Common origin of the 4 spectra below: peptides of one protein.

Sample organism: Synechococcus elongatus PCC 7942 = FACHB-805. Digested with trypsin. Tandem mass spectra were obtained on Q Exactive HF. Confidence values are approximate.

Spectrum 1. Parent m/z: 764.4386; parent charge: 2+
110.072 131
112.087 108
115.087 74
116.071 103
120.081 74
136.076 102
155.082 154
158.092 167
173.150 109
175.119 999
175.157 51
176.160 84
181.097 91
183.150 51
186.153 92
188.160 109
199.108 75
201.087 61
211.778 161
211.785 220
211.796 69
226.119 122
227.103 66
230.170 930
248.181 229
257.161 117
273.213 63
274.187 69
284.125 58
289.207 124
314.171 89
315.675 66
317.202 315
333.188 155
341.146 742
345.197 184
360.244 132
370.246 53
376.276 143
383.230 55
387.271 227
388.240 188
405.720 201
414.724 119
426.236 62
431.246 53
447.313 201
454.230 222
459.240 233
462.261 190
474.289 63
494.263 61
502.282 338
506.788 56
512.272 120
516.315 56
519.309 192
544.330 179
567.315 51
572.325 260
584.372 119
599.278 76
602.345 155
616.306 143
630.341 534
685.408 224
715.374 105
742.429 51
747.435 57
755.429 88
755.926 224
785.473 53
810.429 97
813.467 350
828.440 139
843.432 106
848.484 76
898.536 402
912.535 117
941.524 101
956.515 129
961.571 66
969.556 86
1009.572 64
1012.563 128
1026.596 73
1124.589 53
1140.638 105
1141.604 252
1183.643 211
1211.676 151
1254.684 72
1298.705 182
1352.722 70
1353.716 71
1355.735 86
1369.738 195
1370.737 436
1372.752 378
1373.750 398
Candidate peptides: {"(tmt)-SANQPTLAEIVR": "99%"}
Identified fragments: R-NH3 immonium at 112.087 | y1-NH3+ at 158.092 | y1+ at 175.119 | whole tag at 230.170 | y2-NH3+ at 257.161 | y2+ at 274.187 | a1+ at 289.207 | internal LAE at 314.171 | b1+ at 317.202 | a2+ at 360.244 | y3-NH3+ at 370.246 | internal PTLA at 383.230 | y3+ at 387.271 | b2+ at 388.240 | a3+ at 474.289 | b3+ at 502.282 | internal PTLAE at 512.272 | y4+ at 516.315 | a4+ at 602.345 | b4+ at 630.341 | parent-H2O++ at 755.429 | parent-NH3++ at 755.926 | b6-H2O+ at 810.429 | b6+ at 828.440 | y8+ at 898.536 | b7+ at 941.524 | y9-NH3+ at 1009.572 | b8+ at 1012.563 | y9+ at 1026.596 | b9-NH3+ at 1124.589 | y10+ at 1140.638 | b9+ at 1141.604 | y11+ at 1211.676 | b10+ at 1254.684
Another precursor seems to contribute: (tmt)-DNLLQVGPESAR/2 at m/z 764.42, with y3+ at 333.188 | b2+ at 459.240 | b3+ at 572.325 | y6+ at 616.306 | b4+ at 685.408 | y7+ at 715.374 | b5+ at 813.467 | y8+ at 843.432 | b6+ at 912.535 | y9+ at 956.515 | b7+ at 969.556 | y11+ at 1183.643 | b11+ at 1353.716

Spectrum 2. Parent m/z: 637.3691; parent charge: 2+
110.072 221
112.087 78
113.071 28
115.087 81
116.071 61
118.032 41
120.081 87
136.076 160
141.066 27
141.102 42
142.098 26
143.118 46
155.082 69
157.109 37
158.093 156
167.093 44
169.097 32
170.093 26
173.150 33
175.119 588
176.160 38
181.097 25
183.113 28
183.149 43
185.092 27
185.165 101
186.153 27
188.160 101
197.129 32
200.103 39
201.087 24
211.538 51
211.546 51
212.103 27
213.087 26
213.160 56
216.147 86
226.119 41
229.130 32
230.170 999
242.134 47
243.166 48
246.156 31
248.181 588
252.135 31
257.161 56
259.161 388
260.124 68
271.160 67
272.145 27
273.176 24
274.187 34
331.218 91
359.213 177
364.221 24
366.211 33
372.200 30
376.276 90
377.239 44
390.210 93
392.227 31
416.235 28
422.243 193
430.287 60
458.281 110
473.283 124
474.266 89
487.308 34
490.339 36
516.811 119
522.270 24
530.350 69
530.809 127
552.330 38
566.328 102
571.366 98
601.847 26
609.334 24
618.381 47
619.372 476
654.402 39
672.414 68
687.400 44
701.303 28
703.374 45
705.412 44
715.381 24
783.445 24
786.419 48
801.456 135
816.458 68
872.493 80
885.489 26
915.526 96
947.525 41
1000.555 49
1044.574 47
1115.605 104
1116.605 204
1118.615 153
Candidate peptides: {"(tmt)-EVLTEAQVR": "99%"}
Identified fragments: R-NH3 immonium at 112.087 | y1-H2O+ at 157.109 | y1-NH3+ at 158.093 | y1+ at 175.119 | whole tag at 230.170 | y2-NH3+ at 257.161 | y2+ at 274.187 | a1+ at 331.218 | b1+ at 359.213 | a2+ at 430.287 | b2+ at 458.281 | y4+ at 473.283 | b3+ at 571.366 | b4-H2O+ at 654.402 | b4+ at 672.414 | y6+ at 703.374 | b5-H2O+ at 783.445 | b5+ at 801.456 | y7+ at 816.458 | b6+ at 872.493 | y8+ at 915.526 | b7+ at 1000.555

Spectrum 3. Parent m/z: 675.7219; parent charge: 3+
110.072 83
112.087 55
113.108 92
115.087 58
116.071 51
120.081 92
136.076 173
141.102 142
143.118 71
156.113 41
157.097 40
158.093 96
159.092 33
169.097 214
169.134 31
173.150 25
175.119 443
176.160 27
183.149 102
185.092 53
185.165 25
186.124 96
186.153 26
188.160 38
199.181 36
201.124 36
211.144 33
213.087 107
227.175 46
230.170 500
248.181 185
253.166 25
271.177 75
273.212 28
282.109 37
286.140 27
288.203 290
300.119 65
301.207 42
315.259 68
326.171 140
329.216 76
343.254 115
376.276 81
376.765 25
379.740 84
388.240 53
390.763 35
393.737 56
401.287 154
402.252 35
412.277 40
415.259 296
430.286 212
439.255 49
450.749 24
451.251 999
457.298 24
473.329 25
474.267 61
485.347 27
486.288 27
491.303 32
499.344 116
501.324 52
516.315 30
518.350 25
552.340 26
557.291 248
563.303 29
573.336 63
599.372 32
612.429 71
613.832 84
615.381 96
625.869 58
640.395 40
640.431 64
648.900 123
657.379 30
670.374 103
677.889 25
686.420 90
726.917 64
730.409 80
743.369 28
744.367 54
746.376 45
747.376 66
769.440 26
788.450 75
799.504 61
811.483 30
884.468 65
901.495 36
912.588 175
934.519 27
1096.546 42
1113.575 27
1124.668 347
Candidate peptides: {"(tmt)-ASLREDPDIILVGELR": "99%"}
Identified fragments: R-NH3 immonium at 112.087 | internal VG at 157.097 | y1-NH3+ at 158.093 | y1+ at 175.119 | internal DP-CO at 185.092 | internal II-CO at 199.181 | internal SL at 201.124 | internal DP at 213.087 | internal II at 227.175 | whole tag at 230.170 | y2-NH3+ at 271.177 | a1+ at 273.212 | internal VGE at 286.140 | y2+ at 288.203 | b1+ at 301.207 | internal PDI at 326.171 | b4++ at 329.216 | b2+ at 388.240 | b5++ at 393.737 | internal PDII at 439.255 | b6++ at 451.251 | a3+ at 473.329 | y4+ at 474.267 | b3+ at 501.324 | internal PDIIL at 552.340 | b8++ at 557.291 | y5+ at 573.336 | b9++ at 613.832 | b4-NH3+ at 640.395 | b10++ at 670.374 | y6+ at 686.420 | b11++ at 726.917 | b5-NH3+ at 769.440 | y7+ at 799.504 | b6-NH3+ at 884.468 | b6+ at 901.495 | y8+ at 912.588 | b8-NH3+ at 1096.546 | b8+ at 1113.575 | y10+ at 1124.668

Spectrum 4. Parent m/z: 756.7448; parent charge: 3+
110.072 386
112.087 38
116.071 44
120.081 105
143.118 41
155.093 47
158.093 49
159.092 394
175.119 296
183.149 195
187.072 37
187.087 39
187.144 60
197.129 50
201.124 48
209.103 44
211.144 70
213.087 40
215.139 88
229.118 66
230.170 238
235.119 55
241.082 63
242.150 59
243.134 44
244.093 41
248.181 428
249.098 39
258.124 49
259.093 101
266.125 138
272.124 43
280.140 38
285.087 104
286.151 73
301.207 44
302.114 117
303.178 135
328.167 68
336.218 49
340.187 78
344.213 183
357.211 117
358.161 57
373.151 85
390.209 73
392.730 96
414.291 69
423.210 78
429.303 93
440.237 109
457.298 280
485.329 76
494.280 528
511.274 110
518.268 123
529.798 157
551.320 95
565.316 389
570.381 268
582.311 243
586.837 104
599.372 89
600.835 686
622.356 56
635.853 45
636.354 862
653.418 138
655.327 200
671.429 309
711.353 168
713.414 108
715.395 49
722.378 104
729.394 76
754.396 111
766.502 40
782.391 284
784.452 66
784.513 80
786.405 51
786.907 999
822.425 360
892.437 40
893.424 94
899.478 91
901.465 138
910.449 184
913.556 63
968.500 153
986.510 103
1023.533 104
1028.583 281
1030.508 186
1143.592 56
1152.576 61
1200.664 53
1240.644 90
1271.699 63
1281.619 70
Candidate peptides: {"(tmt)-NIITIEDPIEFVHQSQR": "99%"}
Identified fragments: H immonium at 110.072 | R-NH3 immonium at 112.087 | F immonium at 120.081 | y1-NH3+ at 158.093 | y1+ at 175.119 | whole tag at 230.170 | y2-NH3+ at 286.151 | y2+ at 303.178 | y5++ at 328.167 | internal PIE at 340.187 | b1+ at 344.213 | internal IED at 358.161 | y3+ at 390.209 | a2+ at 429.303 | b2+ at 457.298 | y4+ at 518.268 | b3+ at 570.381 | b4-H2O+ at 653.418 | y5+ at 655.327 | b4+ at 671.429 | y6+ at 754.396 | b5-H2O+ at 766.502 | b5+ at 784.513 | y7+ at 901.465 | b6+ at 913.556 | b7+ at 1028.583 | y8+ at 1030.508 | y9+ at 1143.592 | y10+ at 1240.644

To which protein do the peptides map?
Twitching motility protein (Synpcc7942_2349, Q31KP0).

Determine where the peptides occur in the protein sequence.
SANQPTLAEIVR (43-54), EVLTEAQVR (99-107), NIITIEDPIEFVHQSQR (199-215), ASLREDPDIILVGELR (236-251).

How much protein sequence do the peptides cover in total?
The sequence coverage is 54 of 397 residues, equal to 14%.